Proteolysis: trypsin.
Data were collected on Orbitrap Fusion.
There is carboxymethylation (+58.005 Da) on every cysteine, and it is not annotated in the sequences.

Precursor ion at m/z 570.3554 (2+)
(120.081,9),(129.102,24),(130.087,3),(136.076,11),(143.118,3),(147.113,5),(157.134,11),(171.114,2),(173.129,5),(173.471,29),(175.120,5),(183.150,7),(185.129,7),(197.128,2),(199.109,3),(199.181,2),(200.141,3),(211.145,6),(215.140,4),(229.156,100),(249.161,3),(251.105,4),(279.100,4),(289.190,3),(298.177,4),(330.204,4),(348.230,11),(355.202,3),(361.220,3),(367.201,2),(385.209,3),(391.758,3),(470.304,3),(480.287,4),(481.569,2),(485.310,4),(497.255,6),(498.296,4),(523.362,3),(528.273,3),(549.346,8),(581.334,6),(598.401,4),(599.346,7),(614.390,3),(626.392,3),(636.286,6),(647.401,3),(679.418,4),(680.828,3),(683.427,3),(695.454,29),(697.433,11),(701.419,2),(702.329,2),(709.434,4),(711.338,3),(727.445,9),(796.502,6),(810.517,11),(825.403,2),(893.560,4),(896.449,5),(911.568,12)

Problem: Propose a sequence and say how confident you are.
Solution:
1) LAKPLSSLTPL [0.85]
2) IAKPLSSLTPL [0.15]

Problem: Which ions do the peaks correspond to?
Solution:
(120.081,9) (unassigned),(129.102,24) (unassigned),(130.087,3) (unassigned),(136.076,11) (unassigned),(143.118,3) (unassigned),(147.113,5) (unassigned),(157.134,11) (a2),(171.114,2) (unassigned),(173.129,5) (unassigned),(173.471,29) (unassigned),(175.120,5) (unassigned),(183.150,7) (unassigned),(185.129,7) (b2),(197.128,2) (unassigned),(199.109,3) (unassigned),(199.181,2) (unassigned),(200.141,3) (unassigned),(211.145,6) (y2-H2O),(215.140,4) (unassigned),(229.156,100) (y2),(249.161,3) (unassigned),(251.105,4) (unassigned),(279.100,4) (unassigned),(289.190,3) (unassigned),(298.177,4) (internal PLS),(330.204,4) (y3),(348.230,11) (unassigned),(355.202,3) (unassigned),(361.220,3) (unassigned),(367.201,2) (unassigned),(385.209,3) (internal PLSS),(391.758,3) (unassigned),(470.304,3) (unassigned),(480.287,4) (unassigned),(481.569,2) (unassigned),(485.310,4) (unassigned),(497.255,6) (unassigned),(498.296,4) (internal PLSSL),(523.362,3) (b5),(528.273,3) (unassigned),(549.346,8) (unassigned),(581.334,6) (unassigned),(598.401,4) (unassigned),(599.346,7) (y6-H2O),(614.390,3) (unassigned),(626.392,3) (unassigned),(636.286,6) (unassigned),(647.401,3) (unassigned),(679.418,4) (b7-H2O),(680.828,3) (unassigned),(683.427,3) (unassigned),(695.454,29) (unassigned),(697.433,11) (b7),(701.419,2) (unassigned),(702.329,2) (unassigned),(709.434,4) (unassigned),(711.338,3) (unassigned),(727.445,9) (unassigned),(796.502,6) (unassigned),(810.517,11) (b8),(825.403,2) (unassigned),(893.560,4) (b9-H2O),(896.449,5) (unassigned),(911.568,12) (b9)

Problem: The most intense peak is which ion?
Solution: You are looking at y2 at m/z 229.156, which corresponds to the last 2 residues (PL), charge 1+.

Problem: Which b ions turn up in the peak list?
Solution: b2, b5, b7, b8 and b9.

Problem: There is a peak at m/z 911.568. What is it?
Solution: m/z 911.568 is b9: the first 9 residues (LAKPLSSLT), charge 1+.